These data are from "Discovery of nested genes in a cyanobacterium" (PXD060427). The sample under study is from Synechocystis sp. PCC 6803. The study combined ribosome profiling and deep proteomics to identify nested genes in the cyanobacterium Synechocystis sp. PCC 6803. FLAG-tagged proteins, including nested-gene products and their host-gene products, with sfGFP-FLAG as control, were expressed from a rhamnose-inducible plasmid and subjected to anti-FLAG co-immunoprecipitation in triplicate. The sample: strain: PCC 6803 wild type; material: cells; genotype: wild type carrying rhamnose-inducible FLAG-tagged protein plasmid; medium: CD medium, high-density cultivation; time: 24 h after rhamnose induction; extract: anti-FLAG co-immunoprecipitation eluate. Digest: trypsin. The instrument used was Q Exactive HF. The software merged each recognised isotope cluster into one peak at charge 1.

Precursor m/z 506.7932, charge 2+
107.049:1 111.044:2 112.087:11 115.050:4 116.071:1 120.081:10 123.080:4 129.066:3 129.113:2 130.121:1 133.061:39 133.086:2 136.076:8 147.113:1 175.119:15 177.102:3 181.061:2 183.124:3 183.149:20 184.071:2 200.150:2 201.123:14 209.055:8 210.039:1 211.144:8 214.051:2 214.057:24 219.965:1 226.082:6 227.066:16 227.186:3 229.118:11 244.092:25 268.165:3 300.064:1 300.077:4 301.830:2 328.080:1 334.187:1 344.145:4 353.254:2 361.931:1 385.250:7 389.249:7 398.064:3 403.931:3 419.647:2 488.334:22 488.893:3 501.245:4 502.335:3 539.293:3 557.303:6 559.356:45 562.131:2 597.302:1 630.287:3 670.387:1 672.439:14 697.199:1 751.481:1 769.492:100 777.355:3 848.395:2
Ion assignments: R-NH3 immonium at 112.087, R immonium at 129.113, y(1) at 175.119, int. PL-CO at 183.149, int. PL at 211.144, b(2)-H2O at 226.082, b(2)-NH3 at 227.066, b(2) at 244.092, int. PLG at 268.165, y(7)++ at 385.250, y(3) at 389.249, y(4) at 502.335, y(5) at 559.356, y(6) at 672.439, y(7)-H2O at 751.481, y(7) at 769.492
ID: DQPLGILTR (secure, 99%)
Modifications: none
Elemental formula: C44H77N13O14
Calculated mass: 1011.5713 Da
Mass error: +0.5 ppm
Bonds covered: 6 of 8
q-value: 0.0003
Protein match: L-threonylcarbamoyladenylate synthase (slr0006, Q55667)
Position in protein: 64-72